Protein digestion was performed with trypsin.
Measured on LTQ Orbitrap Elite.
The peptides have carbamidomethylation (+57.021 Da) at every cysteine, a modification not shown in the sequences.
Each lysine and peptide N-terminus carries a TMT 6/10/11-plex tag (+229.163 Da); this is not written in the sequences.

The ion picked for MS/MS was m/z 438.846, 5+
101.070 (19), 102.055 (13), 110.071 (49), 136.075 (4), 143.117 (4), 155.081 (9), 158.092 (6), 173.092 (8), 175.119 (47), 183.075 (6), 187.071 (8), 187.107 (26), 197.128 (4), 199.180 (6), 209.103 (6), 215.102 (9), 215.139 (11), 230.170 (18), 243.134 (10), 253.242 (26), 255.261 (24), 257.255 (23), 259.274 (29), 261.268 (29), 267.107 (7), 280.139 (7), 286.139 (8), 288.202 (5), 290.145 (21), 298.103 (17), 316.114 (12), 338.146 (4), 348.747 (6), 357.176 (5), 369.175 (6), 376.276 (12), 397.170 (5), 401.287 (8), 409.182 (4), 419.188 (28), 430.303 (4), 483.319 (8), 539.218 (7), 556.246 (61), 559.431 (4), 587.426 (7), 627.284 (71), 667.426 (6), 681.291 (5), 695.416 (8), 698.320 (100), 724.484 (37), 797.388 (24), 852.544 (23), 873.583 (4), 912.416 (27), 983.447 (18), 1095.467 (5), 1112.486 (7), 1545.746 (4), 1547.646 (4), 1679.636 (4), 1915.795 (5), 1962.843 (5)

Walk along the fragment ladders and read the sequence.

Precursor at m/z 438.846 and 5+, hence neutral mass 2189.194 Da.

y series, read from the C-terminus, beginning at water plus a proton (19.018):
y1 175.119: +156.101 = R
y2 290.145: +115.026 = D
y3 419.188: +129.043 = E
y4 556.246: +137.058 = H
y5 627.284: +71.038 = A
y6 698.320: +71.036 = A
y7 797.388: +99.068 = V
y8 912.416: +115.028 = D
y9 983.447: +71.031 = A
y10 1112.486: +129.039 = E
From the last y ion up to MH+: 1077.71 = a gap, not read here

b fragments, read from the N-terminus, starting with one proton (1.007):
b1 587.426: +586.419 = K(+229.16) with the terminal +229.16
b2 724.484: +137.058 = H
b3 852.544: +128.060 = Q

Between the cleavages of b 852.544 and y 1112.486, by the precursor mass: 226.18 = possibly L/I + L/I

Together the steps give KHQ[226.18 Da]EADVAAHEDR, with each open stretch written as its mass.

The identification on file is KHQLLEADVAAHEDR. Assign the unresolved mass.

226.18 = LL (calculated 226.168)
The peptide's calculated mass is 2189.196 Da.

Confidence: 99%
Peak labels:
mz,ion
698.320,y6+
627.284,y5+
556.246,y4+
110.071,Imm-H
175.119,y1+
724.484,b2+
419.188,y3+
912.416,y8+
187.107,DV-CO internal
797.388,y7+
852.544,b3+
290.145,y2+
101.070,Imm-Q
230.170,cleaved tag
983.447,y9+
298.103,EAD-H2O internal
102.055,Imm-E
316.114,EAD internal
215.139,LE-CO internal
243.134,LE internal
215.102,DV internal
483.319,b4++
187.071,AD internal
286.139,ADV internal
539.218,y4-NH3+
587.426,b1+
267.107,HE internal
1112.486,y10+
280.139,AAH internal
158.092,y1-NH3+
209.103,AH internal
1095.467,y10-NH3+
357.176,ADVA internal
681.291,y6-NH3+
409.182,AAHE internal
338.146,AHE internal
559.431,a1+